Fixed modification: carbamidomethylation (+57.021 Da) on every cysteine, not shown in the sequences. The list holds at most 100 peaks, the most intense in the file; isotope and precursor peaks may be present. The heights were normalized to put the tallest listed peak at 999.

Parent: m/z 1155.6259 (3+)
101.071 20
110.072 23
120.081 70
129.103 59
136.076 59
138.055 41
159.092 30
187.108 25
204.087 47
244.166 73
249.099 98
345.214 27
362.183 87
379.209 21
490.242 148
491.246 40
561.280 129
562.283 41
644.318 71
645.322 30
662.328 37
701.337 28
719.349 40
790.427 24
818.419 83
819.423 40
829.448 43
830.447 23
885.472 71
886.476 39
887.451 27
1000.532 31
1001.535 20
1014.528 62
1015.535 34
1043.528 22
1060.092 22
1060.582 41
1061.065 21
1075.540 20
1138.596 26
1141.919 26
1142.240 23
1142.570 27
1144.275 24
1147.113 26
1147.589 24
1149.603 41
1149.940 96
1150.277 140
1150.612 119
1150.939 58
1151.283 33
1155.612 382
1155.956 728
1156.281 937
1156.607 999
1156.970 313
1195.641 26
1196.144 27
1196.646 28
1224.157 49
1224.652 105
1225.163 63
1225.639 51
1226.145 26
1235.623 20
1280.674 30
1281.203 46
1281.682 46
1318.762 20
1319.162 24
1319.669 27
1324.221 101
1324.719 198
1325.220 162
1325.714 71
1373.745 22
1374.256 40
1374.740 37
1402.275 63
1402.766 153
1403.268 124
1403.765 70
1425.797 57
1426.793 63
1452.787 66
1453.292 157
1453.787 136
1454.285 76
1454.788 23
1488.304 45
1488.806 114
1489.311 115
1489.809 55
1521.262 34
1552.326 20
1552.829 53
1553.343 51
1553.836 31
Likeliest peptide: (pyro)-QHLQATGVSLGGVDLTVRVLTTGYWPTQSATPK 0.99
PTMs: cyclisation to pyroglutamate on the N-terminus
Elemental formula: C155H246N42O48
Intensity explained: 84%
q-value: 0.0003
Protein: Cullin-3 (CUL3, Q13618)
Measured neutral mass: 3463.856 Da
Assignments: imm(Q) at 101.071 | imm(H) at 110.072 | y1-H2O at 129.103 | imm(Y) at 136.076 | imm(W) at 159.092 | VS internal at 187.108 | y2 at 244.166 | b2 at 249.099 | y3 at 345.214 | b3 at 362.183 | HLQ internal at 379.209 | b4 at 490.242 | b4 M+1 at 491.246 | b5 at 561.280 | b5 M+1 at 562.283 | b6-H2O at 644.318 | b6-H2O M+1 at 645.322 | b6 at 662.328 | b7-H2O at 701.337 | b7 at 719.349 | a8 at 790.427 | b8 at 818.419 | b8 M+1 at 819.423 | y8 at 829.448 | y8 M+1 at 830.447 | b9-H2O at 887.451 | b10-H2O at 1000.532 | b10-H2O M+1 at 1001.535 | y19(2+) at 1060.092 | b11 at 1075.540 | parent-H2O(3+) at 1149.603 | parent-NH3(3+) at 1149.940 | parent-NH3(3+) M+1 at 1150.277 | parent-NH3(3+) M+2 at 1150.612 | parent-NH3(3+) M+3 at 1150.939 | parent(3+) at 1155.612 | parent(3+) M+1 at 1155.956 | parent(3+) M+2 at 1156.281 | parent(3+) M+3 at 1156.607 | y22(2+) at 1195.641 | y22(2+) M+1 at 1196.144 | y22(2+) M+2 at 1196.646 | y23(2+) at 1224.157 | y23(2+) M+1 at 1224.652 | y23(2+) M+2 at 1225.163 | b24(2+) at 1225.639 | b24(2+) M+1 at 1226.145 | y11 at 1235.623 | y25(2+) at 1324.221 | y25(2+) M+1 at 1324.719 | y25(2+) M+2 at 1325.220 | y25(2+) M+3 at 1325.714 | y26(2+) at 1373.745 | y26(2+) M+1 at 1374.256 | y27(2+) at 1402.275 | y27(2+) M+1 at 1402.766 | y27(2+) M+2 at 1403.268 | y27(2+) M+3 at 1403.765 | y28(2+) at 1452.787 | y28(2+) M+1 at 1453.292 | y28(2+) M+2 at 1453.787 | y28(2+) M+3 at 1454.285 | y29(2+) at 1488.304 | y29(2+) M+1 at 1488.806 | y29(2+) M+2 at 1489.311 | y29(2+) M+3 at 1489.809 | y30(2+) at 1552.326 | y30(2+) M+1 at 1552.829 | y30(2+) M+2 at 1553.343 | y30(2+) M+3 at 1553.836

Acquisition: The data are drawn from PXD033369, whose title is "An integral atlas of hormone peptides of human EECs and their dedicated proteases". The biological material was derived from Homo sapiens. Recorded for this sample: genotype: PCSK1 and PCSK2 double knockout. Enzymatic digestion was performed using trypsin. Measurements were performed with Orbitrap Exploris 480 as the instrument.